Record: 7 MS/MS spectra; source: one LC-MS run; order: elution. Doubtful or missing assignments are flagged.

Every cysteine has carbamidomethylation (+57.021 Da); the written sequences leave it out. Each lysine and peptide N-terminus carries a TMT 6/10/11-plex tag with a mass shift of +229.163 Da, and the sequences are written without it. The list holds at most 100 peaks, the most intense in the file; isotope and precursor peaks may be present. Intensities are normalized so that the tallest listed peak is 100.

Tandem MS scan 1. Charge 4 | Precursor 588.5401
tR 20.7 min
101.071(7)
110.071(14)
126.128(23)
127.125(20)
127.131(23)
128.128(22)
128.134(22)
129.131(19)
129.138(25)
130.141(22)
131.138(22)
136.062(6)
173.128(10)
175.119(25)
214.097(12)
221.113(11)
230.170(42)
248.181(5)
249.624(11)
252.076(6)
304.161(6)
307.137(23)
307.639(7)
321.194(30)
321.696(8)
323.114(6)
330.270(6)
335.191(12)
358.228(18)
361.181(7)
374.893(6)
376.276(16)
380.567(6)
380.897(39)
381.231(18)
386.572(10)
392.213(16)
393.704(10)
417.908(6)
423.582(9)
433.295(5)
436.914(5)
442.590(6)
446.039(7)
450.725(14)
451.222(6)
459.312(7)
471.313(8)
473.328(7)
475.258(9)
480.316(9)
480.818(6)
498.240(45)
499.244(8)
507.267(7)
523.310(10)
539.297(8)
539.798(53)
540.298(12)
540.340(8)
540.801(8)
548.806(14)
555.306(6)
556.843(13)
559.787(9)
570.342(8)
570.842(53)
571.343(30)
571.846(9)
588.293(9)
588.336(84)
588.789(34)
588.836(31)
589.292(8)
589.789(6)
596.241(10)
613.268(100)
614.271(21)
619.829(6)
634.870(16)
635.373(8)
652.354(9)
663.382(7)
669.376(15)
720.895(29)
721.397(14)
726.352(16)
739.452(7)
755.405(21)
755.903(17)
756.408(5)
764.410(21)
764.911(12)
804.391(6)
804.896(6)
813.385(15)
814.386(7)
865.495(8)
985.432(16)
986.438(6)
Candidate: QLS[Phospho]ENKQGDSLN[Deamidated]GHER
Reliability: 0.90
Molecular formula: C88[13C]8H158N27[15N]2O37P | Species: Danio rerio
Ion assignments: 101.071 immonium Q, 110.071 immonium H, 126.128 reporter, 127.125 reporter, 127.131 reporter, 128.128 reporter, 128.134 reporter, 129.131 reporter, 129.138 reporter, 130.141 reporter, 131.138 reporter, 175.119 y1, 221.113 y3++, 230.170 tag ion, 249.624 y4++, 304.161 y2, 307.137 y5++, 307.639 y5++ isotope, 358.228 b1, 471.313 b2, 498.240 y4, 499.244 y4 isotope, 570.842 b6-H3PO4++, 571.343 b6-H3PO4++ isotope, 571.846 b6-H3PO4++ 2nd isotope, 596.241 y5-NH3, 613.268 y5, 614.271 y5 isotope, 619.829 b6++, 634.870 b7-H3PO4++, 635.373 b7-H3PO4++ isotope, 663.382 b8-H3PO4++, 669.376 b4-H3PO4, 720.895 b9-H3PO4++, 721.397 b9-H3PO4++ isotope, 726.352 y6, 764.410 b10-H3PO4++, 764.911 b10-H3PO4++ isotope, 804.391 b10-H2O++, 804.896 b10-H2O++ isotope, 813.385 y7, 814.386 y7 isotope, 985.432 y9, 986.438 y9 isotope

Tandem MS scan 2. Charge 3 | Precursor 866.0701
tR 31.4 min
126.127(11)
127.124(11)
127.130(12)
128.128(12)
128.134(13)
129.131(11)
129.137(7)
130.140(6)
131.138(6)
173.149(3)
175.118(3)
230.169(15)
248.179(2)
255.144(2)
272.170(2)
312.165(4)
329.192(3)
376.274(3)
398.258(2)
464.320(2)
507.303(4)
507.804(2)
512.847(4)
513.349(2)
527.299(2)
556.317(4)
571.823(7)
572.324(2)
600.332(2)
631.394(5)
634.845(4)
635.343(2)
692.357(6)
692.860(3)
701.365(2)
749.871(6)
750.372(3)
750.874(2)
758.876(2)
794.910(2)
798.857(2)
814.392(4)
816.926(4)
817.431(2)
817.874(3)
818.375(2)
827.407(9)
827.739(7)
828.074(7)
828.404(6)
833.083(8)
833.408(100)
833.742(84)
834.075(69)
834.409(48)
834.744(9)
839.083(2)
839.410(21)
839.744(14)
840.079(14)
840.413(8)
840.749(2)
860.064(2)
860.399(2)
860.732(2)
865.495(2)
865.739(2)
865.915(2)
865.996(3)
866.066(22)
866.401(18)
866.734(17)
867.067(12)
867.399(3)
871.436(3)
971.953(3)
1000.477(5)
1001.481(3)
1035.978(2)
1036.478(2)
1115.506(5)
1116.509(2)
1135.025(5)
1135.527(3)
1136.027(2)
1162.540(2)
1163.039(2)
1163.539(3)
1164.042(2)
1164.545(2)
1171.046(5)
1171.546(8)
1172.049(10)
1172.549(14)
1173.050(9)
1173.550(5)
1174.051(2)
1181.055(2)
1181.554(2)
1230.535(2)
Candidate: PAEKEEGS[Phospho]DDEWEQVGPR
Reliability: 0.99
Molecular formula: C102[13C]8H169N26[15N]2O42P | Species: Danio rerio
Ion assignments: 126.127 reporter, 127.124 reporter, 127.130 reporter, 128.128 reporter, 128.134 reporter, 129.131 reporter, 129.137 reporter, 130.140 reporter, 131.138 reporter, 175.118 y1, 230.169 tag ion, 255.144 y2-NH3, 272.170 y2, 312.165 y3-NH3, 329.192 y3, 398.258 b2, 507.303 b5++, 507.804 b5++ isotope, 527.299 b3, 556.317 y5, 571.823 b6++, 572.324 b6++ isotope, 600.332 b7++, 634.845 b8-H3PO4++, 635.343 b8-H3PO4++ isotope, 692.357 b9-H3PO4++, 692.860 b9-H3PO4++ isotope, 749.871 b10-H3PO4++, 750.372 b10-H3PO4++ isotope, 750.874 b10-H3PO4++ 2nd isotope, 798.857 b10++, 814.392 b11-H3PO4++, 833.408 prec-H3PO4+++, 833.742 prec-H3PO4+++ isotope, 834.075 prec-H3PO4+++ 2nd isotope, 834.409 prec-H3PO4+++ 3rd isotope, 860.064 prec-H2O+++, 860.399 prec-H2O+++ isotope, 860.732 prec-H2O+++ 2nd isotope, 866.066 prec+++, 866.401 prec+++ isotope, 866.734 prec+++ 2nd isotope, 867.067 prec+++ 3rd isotope, 871.436 y7, 971.953 b13-H3PO4++, 1000.477 y8, 1001.481 y8 isotope, 1035.978 b14-H3PO4++, 1036.478 b14-H3PO4++ isotope, 1115.506 y9, 1116.509 y9 isotope, 1230.535 y10

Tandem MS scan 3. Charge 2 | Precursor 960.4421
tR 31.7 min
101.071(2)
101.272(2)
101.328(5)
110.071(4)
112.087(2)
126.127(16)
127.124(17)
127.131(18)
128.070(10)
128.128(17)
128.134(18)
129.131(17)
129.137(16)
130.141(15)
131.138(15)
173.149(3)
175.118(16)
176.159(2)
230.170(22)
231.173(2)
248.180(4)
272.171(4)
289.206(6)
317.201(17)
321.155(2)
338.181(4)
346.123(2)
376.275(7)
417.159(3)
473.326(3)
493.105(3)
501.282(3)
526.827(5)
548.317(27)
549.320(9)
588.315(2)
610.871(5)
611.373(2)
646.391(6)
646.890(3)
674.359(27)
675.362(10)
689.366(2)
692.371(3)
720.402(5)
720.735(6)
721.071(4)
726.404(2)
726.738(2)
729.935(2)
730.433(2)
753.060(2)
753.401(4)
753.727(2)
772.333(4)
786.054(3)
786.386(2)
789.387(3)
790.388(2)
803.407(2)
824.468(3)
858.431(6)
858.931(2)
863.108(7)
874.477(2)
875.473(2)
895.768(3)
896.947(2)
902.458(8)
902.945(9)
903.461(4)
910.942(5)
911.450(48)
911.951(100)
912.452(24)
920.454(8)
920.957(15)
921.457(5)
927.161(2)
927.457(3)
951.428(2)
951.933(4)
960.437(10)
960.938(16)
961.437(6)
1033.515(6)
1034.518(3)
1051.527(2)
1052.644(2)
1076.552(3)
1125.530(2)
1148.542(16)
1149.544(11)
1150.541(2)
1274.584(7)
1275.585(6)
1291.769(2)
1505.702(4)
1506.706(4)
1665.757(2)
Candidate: SPSSTGGVMN[Deamidated]GS[Phospho]PLYR
Reliability: 0.90
Molecular formula: C75[13C]4H128N20[15N]O30PS | Species: Danio rerio
Ion assignments: 112.087 immonium R-NH3, 126.127 reporter, 127.124 reporter, 127.131 reporter, 128.128 reporter, 128.134 reporter, 129.131 reporter, 129.137 reporter, 130.141 reporter, 131.138 reporter, 175.118 y1, 230.170 tag ion, 231.173 tag ion isotope, 289.206 a1, 317.201 b1, 321.155 y2-NH3, 338.181 y2, 501.282 b3, 548.317 y4, 549.320 y4 isotope, 588.315 b4, 674.359 y6-H3PO4, 675.362 y6-H3PO4 isotope, 689.366 b5, 772.333 y6, 789.387 y7-H3PO4, 790.388 y7-H3PO4 isotope, 803.407 b7, 911.450 prec-H3PO4++, 911.951 prec-H3PO4++ isotope, 912.452 prec-H3PO4++ 2nd isotope, 951.428 prec-H2O++, 951.933 prec-NH3++, 960.437 prec++, 960.938 prec++ isotope, 961.437 prec++ 2nd isotope, 1033.515 b9, 1034.518 b9 isotope, 1148.542 b10, 1149.544 b10 isotope, 1150.541 b10 2nd isotope, 1274.584 b12-H3PO4, 1275.585 b12-H3PO4 isotope, 1505.702 y15-H3PO4, 1506.706 y15-H3PO4 isotope

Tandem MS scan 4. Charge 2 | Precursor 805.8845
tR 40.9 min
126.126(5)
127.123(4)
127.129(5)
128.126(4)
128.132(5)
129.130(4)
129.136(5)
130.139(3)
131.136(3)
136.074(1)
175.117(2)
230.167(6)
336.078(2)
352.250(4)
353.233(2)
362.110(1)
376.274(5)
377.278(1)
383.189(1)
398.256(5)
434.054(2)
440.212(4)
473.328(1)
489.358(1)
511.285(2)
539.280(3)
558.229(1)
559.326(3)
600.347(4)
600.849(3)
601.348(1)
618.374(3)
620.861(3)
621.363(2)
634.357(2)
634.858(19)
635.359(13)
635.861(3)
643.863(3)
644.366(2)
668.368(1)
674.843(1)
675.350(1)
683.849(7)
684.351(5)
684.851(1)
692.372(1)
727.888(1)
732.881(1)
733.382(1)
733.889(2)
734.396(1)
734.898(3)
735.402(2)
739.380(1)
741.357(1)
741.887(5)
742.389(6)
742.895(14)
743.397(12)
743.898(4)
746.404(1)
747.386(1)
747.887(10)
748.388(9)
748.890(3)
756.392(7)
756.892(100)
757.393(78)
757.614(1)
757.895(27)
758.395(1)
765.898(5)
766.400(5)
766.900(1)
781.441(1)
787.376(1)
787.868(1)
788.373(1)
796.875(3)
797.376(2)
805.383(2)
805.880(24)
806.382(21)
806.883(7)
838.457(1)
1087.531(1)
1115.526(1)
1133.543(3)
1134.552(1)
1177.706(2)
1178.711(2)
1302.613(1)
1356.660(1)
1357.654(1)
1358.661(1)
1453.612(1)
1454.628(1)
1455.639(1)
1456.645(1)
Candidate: S[Phospho]NDFGYGGQK
Reliability: 0.40
Also possible: something unlisted - 0.60
Ion assignments: 126.126 reporter, 127.123 reporter, 127.129 reporter, 128.126 reporter, 128.132 reporter, 129.130 reporter, 129.136 reporter, 130.139 reporter, 131.136 reporter, 136.074 immonium Y, 376.274 y1, 377.278 y1 isotope, 618.374 y4, 756.892 prec-H3PO4++, 757.393 prec-H3PO4++ isotope, 757.895 prec-H3PO4++ 2nd isotope, 758.395 prec-H3PO4++ 3rd isotope, 781.441 y5, 796.875 prec-H2O++, 797.376 prec-H2O++ isotope, 805.880 prec++, 806.382 prec++ isotope, 806.883 prec++ 2nd isotope, 838.457 y6

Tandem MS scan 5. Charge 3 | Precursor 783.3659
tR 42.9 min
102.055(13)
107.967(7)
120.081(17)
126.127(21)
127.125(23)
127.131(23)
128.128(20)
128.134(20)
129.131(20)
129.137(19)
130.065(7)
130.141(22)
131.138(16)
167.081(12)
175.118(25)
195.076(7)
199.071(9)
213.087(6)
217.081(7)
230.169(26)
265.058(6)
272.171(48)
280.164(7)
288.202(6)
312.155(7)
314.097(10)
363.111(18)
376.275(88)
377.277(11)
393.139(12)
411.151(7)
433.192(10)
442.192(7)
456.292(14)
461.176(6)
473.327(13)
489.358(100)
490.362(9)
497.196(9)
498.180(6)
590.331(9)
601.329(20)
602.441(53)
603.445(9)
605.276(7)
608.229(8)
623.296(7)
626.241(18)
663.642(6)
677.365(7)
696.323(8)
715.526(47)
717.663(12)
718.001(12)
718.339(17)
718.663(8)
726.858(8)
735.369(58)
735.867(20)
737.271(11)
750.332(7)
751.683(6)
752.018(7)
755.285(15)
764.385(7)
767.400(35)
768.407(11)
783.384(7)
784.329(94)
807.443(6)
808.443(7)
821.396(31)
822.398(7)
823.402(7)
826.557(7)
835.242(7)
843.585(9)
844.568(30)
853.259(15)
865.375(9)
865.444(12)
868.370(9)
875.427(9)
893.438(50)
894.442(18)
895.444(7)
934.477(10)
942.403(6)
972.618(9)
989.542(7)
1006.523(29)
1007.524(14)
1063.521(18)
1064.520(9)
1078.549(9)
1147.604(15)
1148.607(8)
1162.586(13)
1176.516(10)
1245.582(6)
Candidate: YDAQGGIEVIS[Phospho]PANS[Phospho]PALR selected as M+1
Reliability: 0.75
Also possible: YDAQGGIEVIS[Phospho]PAN[Deamidated]S[Phospho]PALR - 0.15
The 1 Da shift has two readings: isotope or deamidation.
Species: Danio rerio
Ion assignments, taking the likeliest candidate: 102.055 immonium E, 126.127 reporter, 127.125 reporter, 127.131 reporter, 128.128 reporter, 128.134 reporter, 129.131 reporter, 129.137 reporter, 130.141 reporter, 131.138 reporter, 175.118 y1, 230.169 tag ion, 288.202 y2, 456.292 y4, 605.276 y5-H2O, 623.296 y5, 764.385 b5, 807.443 y8-H3PO4, 808.443 y8-H3PO4 isotope, 821.396 b6, 822.398 b6 isotope, 823.402 b6 2nd isotope, 934.477 b7, 1063.521 b8, 1064.520 b8 isotope, 1162.586 b9

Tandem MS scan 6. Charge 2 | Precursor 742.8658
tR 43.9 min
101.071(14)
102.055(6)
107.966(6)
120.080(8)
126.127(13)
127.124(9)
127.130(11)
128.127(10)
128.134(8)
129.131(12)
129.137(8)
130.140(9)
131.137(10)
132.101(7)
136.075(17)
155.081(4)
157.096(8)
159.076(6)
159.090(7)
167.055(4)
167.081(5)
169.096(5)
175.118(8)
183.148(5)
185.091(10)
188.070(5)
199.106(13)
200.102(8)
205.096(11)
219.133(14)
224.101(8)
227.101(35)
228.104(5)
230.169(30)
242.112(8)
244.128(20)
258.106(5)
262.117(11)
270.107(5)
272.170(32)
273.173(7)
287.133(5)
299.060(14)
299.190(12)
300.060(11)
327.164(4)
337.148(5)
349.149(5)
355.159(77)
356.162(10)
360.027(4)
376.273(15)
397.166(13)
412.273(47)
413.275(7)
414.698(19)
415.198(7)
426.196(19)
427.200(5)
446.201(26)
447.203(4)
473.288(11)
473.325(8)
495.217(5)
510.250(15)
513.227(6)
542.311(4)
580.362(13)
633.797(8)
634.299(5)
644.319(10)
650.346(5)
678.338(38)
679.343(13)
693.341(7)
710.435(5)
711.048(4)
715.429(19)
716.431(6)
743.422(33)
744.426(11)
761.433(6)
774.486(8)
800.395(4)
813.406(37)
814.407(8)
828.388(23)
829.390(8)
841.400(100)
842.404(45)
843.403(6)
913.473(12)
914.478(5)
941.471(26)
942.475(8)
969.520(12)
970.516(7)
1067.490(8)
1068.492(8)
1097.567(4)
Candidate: S[Phospho]LPAYPEQASL
Reliability: 0.99
Molecular formula: C61[13C]4H103N13[15N]O23P | Species: Danio rerio
Ion assignments: 101.071 immonium Q, 102.055 immonium E, 126.127 reporter, 127.124 reporter, 127.130 reporter, 128.127 reporter, 128.134 reporter, 129.131 reporter, 129.137 reporter, 130.140 reporter, 131.137 reporter, 132.101 y1, 136.075 immonium Y, 219.133 y2, 230.169 tag ion, 287.133 internal-QAS, 337.148 internal-PEQ-H2O, 355.159 internal-PEQ, 356.162 internal-PEQ isotope, 397.166 b1, 412.273 b2-H3PO4, 413.275 b2-H3PO4 isotope, 426.196 internal-PEQA, 427.200 internal-PEQA isotope, 510.250 b2, 513.227 internal-PEQAS, 580.362 b4-H3PO4, 644.319 y6, 650.346 a4, 678.338 b4, 679.343 b4 isotope, 813.406 a5, 814.407 a5 isotope, 841.400 b5, 842.404 b5 isotope, 843.403 b5 2nd isotope, 969.520 b7-H3PO4, 970.516 b7-H3PO4 isotope, 1067.490 b7, 1068.492 b7 isotope, 1097.567 b8-H3PO4

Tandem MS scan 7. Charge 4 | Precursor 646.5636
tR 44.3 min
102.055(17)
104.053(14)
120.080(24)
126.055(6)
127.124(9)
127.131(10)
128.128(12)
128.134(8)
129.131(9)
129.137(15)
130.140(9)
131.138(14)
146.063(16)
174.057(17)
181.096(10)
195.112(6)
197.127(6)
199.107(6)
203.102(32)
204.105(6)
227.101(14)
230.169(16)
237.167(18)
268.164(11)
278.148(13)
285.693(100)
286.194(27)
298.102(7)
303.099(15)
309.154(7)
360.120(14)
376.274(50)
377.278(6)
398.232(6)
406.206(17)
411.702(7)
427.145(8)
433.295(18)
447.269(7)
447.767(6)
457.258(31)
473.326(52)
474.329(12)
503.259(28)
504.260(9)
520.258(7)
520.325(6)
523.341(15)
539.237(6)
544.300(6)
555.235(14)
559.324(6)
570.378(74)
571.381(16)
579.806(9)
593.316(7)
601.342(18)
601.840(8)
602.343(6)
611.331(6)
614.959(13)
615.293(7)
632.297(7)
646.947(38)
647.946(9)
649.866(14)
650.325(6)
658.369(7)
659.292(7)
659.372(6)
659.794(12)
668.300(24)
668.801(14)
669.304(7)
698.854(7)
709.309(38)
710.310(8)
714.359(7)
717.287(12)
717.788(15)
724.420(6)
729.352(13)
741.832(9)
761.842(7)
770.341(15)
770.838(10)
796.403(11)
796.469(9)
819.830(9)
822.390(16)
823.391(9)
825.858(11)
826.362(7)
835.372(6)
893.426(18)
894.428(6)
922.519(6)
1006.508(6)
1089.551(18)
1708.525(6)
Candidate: GST[Phospho]PGLALT[Phospho]PPPQT[Phospho]PEPPK
Reliability: 0.70
Also possible: GS[Phospho]TPGLALT[Phospho]PPPQT[Phospho]PEPPK - 0.25
Same sequence; the site is what is uncertain.
Species: Danio rerio
Ion assignments, taking the likeliest candidate: 102.055 immonium E, 127.124 reporter, 127.131 reporter, 128.128 reporter, 128.134 reporter, 129.131 reporter, 129.137 reporter, 130.140 reporter, 131.138 reporter, 195.112 internal-PP, 199.107 internal-PE-CO, 227.101 internal-PE, 230.169 tag ion, 237.167 y2++, 268.164 internal-PGL, 285.693 y3++, 286.194 y3++ isotope, 376.274 y1, 377.278 y1 isotope, 457.258 b3-H3PO4, 473.326 y2, 474.329 y2 isotope, 555.235 b3, 570.378 y3, 571.381 y3 isotope, 601.342 y9-H3PO4++, 601.840 y9-H3PO4++ isotope, 602.343 y9-H3PO4++ 2nd isotope, 611.331 b5-H3PO4, 649.866 y10-H3PO4++, 650.325 y9++, 698.854 y10++, 709.309 b5, 710.310 b5 isotope, 724.420 b6-H3PO4, 796.469 y5, 822.390 b6, 823.391 b6 isotope, 893.426 b7, 894.428 b7 isotope, 1006.508 b8, 1089.551 b9-H3PO4

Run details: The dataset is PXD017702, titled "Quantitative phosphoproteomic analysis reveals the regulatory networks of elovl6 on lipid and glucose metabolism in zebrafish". Sample origin: Danio rerio. Recorded for this sample: material: liver; extract: IMAC phosphopeptide enrichment; tmt mix: wild type and elovl6 knockout livers. Enzymatic digestion was performed using trypsin. Note that the data were acquired on Q Exactive Plus with HCD fragmentation.